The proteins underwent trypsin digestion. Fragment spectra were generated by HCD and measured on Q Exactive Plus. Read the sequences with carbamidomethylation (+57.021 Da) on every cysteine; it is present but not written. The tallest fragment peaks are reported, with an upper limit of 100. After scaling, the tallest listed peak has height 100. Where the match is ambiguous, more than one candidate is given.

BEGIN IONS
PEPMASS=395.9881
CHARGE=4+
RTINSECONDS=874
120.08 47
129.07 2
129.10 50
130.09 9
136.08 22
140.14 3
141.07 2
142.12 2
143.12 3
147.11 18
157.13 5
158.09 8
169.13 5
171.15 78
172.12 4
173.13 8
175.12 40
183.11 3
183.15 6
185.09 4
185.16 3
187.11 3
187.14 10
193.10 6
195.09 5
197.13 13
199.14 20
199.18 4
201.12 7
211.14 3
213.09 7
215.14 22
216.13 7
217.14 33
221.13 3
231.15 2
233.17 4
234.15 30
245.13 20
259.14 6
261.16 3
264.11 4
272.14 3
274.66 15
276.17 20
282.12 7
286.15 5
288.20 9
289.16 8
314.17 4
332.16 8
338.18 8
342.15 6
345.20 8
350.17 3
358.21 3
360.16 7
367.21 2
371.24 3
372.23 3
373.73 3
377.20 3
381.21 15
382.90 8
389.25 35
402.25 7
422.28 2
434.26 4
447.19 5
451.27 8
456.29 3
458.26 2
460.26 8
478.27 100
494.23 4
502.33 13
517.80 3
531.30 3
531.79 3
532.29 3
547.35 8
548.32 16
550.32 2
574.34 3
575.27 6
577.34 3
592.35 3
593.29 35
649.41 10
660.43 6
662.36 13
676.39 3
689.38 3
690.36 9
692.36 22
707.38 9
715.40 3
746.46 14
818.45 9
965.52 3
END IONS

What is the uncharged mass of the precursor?
That works out to 1579.923 Da: (m/z − 1.00728) × 4.

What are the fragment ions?
175.12 (y1), 276.17 (y2), 389.25 (y3), 502.33 (y4), 649.41 (y5), 746.46 (y6), 373.73 (y6(2+)), 707.38 (b6), 158.09 (y1-17), 259.14 (y2-17), 371.24 (y3-18), 372.23 (y3-17), 494.23 (b4-17), 689.38 (b6-18), 690.36 (b6-17), 818.45 (b7-17), 458.26 (b8-17(2+)), 531.30 (b9-18(2+)), 531.79 (b9-17(2+)), 358.21 (int(PFI)), 422.28 (int(PPVK)), 120.08 (F immonium), 532.29 (b9-17(2+) isotope)

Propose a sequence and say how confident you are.
QERPPVKPFILTR
Conf.: very strong
Runners-up: n/a